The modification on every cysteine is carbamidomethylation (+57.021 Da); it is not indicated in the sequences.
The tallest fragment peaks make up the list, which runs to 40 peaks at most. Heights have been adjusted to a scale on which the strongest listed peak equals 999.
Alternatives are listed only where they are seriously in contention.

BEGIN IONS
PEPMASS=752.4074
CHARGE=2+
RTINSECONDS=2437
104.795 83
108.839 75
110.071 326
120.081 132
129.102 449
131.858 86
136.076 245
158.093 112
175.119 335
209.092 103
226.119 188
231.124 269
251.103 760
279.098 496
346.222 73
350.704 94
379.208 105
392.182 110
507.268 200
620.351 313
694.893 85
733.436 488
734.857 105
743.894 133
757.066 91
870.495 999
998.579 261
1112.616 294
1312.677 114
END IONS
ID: DYLNKHLLQGFR
Reliability: very high, 99%
Modified residues: none | Chemical formula: C69H106N20O18 | Calculated mass: 1502.7994 Da | Mass error: +0.6 ppm | Intensity explained: 73% | Bond coverage: 10 of 11 | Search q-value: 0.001 | From protein: Alpha-2-HS-glycoprotein (Ahsg, P24090) | Residues: 46-57 | Neutral mass: 1502.800 Da
Assigned peaks: 870.50 [y7], 251.10 [a2], 279.10 [b2], 733.44 [y6], 175.12 [y1], 110.07 [imm H], 620.35 [y5], 998.58 [y8], 136.08 [imm Y], 507.27 [y4], 743.89 [prec-17^2], 120.08 [imm F], 1312.68 [b11-17], 158.09 [y1-17], 392.18 [b3], 379.21 [y3], 694.89 [y11^2]

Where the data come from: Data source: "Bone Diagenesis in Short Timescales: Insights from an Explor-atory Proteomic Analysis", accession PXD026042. The sample was sourced from Rattus rattus. Recorded for this sample: material: limb bone; extract: acid-insoluble guanidine hydrochloride extract. Digestion protease: trypsin. The data come from Q Exactive HF.